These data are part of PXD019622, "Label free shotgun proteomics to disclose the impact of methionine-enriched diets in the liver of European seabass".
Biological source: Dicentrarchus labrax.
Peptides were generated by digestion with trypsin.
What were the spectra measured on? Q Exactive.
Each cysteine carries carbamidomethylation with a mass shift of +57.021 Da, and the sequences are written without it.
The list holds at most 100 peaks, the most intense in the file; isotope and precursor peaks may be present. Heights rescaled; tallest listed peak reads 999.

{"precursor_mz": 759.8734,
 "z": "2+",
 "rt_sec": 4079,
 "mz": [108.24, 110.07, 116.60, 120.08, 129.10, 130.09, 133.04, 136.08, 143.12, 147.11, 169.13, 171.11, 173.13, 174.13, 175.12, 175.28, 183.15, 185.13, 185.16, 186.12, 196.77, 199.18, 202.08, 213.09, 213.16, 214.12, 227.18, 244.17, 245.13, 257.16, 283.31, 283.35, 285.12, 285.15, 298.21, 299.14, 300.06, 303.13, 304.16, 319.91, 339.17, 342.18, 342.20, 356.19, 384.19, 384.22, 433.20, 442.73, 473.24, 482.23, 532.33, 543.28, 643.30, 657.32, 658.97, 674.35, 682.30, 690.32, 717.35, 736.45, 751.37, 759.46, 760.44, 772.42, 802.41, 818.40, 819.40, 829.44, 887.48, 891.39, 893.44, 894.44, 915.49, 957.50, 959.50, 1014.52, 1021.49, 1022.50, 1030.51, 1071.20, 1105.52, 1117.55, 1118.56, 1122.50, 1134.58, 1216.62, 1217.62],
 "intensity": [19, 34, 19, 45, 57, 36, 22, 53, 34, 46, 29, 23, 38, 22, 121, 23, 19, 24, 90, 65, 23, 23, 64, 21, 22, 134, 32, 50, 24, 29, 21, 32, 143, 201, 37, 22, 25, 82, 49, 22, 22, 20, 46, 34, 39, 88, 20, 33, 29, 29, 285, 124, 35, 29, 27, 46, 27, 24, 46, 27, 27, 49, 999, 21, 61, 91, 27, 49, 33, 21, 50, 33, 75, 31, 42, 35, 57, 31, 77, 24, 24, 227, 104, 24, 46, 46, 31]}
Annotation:
m/z 175.12: y1 +R
m/z 304.16: y2 +E
m/z 433.20: y3 +E
m/z 674.35: y5 +QL
m/z 802.41: y6 +Q
m/z 915.49: y7 +L
m/z 1030.51: y8 +D
m/z 1117.55: y9 +S
m/z 1216.62: y10 +V
m/z 202.08: b2 +SN
m/z 303.13: b3 +T
m/z 657.32: y5-17
m/z 285.12: b3-18
m/z 384.19: b4-18
m/z 1118.56: y9 M+1
m/z 1217.62: y10 M+1
Suggested sequence: SNTVSDLQQLEER (99%)
Elemental formula: C61H103N19O26 | Explained intensity: 23% | Protein match: Serpin peptidase inhibitor, clade G (C1 inhibitor), member 1 (serping1, A0A8C4IUI1)